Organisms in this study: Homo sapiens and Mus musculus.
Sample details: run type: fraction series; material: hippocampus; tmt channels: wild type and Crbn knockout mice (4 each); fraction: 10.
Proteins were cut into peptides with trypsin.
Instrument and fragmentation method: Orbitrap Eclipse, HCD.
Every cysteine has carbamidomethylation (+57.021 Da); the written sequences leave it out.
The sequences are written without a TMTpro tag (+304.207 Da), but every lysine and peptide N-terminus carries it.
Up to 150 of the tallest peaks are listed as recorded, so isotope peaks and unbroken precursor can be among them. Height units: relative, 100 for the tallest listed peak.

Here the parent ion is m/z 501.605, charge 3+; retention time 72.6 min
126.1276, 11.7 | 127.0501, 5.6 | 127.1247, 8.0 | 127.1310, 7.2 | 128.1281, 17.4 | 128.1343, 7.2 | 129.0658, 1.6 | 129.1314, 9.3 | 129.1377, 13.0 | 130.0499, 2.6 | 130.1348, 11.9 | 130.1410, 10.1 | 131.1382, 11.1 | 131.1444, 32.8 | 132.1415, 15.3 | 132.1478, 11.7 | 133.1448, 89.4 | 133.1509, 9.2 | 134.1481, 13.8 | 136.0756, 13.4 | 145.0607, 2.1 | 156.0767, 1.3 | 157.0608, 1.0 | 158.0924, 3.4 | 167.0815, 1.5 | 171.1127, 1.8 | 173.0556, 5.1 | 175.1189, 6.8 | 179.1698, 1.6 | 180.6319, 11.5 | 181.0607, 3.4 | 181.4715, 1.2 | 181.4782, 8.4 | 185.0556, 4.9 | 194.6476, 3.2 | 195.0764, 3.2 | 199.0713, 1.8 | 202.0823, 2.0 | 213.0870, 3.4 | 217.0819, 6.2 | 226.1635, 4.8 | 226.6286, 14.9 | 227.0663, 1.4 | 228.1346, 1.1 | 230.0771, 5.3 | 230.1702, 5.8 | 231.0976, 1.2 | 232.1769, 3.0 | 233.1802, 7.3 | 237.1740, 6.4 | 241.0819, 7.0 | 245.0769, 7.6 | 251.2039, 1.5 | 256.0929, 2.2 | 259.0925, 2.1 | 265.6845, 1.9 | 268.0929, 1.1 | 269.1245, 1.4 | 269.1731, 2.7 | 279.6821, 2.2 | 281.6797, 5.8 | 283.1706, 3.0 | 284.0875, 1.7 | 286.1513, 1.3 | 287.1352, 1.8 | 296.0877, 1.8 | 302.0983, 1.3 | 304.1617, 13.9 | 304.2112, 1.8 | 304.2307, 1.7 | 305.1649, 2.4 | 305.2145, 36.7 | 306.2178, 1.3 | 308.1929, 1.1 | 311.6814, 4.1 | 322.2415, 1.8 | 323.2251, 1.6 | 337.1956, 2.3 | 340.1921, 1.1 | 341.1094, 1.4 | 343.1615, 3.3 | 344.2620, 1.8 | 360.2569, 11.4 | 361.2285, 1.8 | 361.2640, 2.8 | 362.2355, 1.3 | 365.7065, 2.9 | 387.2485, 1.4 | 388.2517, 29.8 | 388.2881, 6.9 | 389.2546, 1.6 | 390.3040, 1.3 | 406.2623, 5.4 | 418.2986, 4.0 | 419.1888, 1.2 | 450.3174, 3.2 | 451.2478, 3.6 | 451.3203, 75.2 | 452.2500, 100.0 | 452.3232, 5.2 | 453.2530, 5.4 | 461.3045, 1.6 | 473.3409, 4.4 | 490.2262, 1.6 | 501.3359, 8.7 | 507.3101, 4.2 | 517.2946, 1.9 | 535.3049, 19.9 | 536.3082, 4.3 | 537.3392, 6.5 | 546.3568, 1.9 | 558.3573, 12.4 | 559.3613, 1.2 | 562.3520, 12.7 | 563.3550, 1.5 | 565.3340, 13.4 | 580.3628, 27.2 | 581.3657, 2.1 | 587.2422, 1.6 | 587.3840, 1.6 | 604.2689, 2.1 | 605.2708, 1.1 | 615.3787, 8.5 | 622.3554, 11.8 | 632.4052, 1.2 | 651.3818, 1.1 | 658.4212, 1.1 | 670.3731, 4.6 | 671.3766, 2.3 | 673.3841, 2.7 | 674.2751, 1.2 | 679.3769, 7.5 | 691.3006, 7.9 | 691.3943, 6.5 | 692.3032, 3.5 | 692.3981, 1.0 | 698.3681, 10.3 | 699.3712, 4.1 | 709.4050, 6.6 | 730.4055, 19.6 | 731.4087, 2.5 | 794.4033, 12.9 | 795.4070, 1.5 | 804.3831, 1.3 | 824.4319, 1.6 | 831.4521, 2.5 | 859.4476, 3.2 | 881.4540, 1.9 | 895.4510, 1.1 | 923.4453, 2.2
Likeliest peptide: M[+15.9949]LGGDEEK
Chance of being right: 99%
Runners-up: n/a
PTMs: oxidation on M1 | Formula: C51[13C]14H109N11[15N]4O22S | Monoisotopic mass: 1501.7943 Da | Cleavages seen: 7 of 7 | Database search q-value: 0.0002 | Measured neutral mass: 1501.793 Da
Interpreted peaks: 451.32 [y1]; 226.16 [y1++]; 580.36 [y2]; 709.41 [y3]; 824.43 [y4]; 881.45 [y5]; 452.25 [b1]; 565.33 [b2]; 622.36 [b3]; 679.38 [b4]; 794.40 [b5]; 923.45 [b6]; 562.35 [y2-H2O]; 281.68 [y2-H2O++]; 691.39 [y3-H2O]; 501.34 [b2-CH4SO]; 558.36 [b3-CH4SO]; 615.38 [b4-CH4SO]; 730.41 [b5-CH4SO]; 859.45 [b6-CH4SO]; 537.34 [a2]; 651.38 [a4]; 895.45 [a6]; 145.06 [int(GD-CO)]; 171.11 [int(LG)]; 173.06 [int(GD)]; 217.08 [int(DE-CO)]; 227.07 [int(DE-H2O)]; 228.13 [int(LGG)]; 230.08 [int(GGD)]; 231.10 [int(EE-CO)]; 241.08 [int(EE-H2O)]; 245.08 [int(DE)]; 259.09 [int(EE)]; 284.09 [int(GDE-H2O)]; 302.10 [int(GDE)]; 343.16 [int(LGGD)]; 305.21 [intact tag]; 126.13 [reporter]; 127.12 [reporter]; 127.13 [reporter]; 128.13 [reporter]; 128.13 [reporter]; 129.13 [reporter]; 129.14 [reporter]; 130.13 [reporter]; 130.14 [reporter]; 131.14 [reporter]; 131.14 [reporter]; 132.14 [reporter]; 132.15 [reporter]; 133.14 [reporter]; 133.15 [reporter]; 134.15 [reporter]; 306.22 [intact tag M+1]; 452.32 [y1 M+1]; 453.25 [b1 M+1]; 559.36 [b3-CH4SO M+1]; 563.36 [y2-H2O M+1]; 581.37 [y2 M+1]; 692.40 [y3-H2O M+1]; 731.41 [b5-CH4SO M+1]; 795.41 [b5 M+1]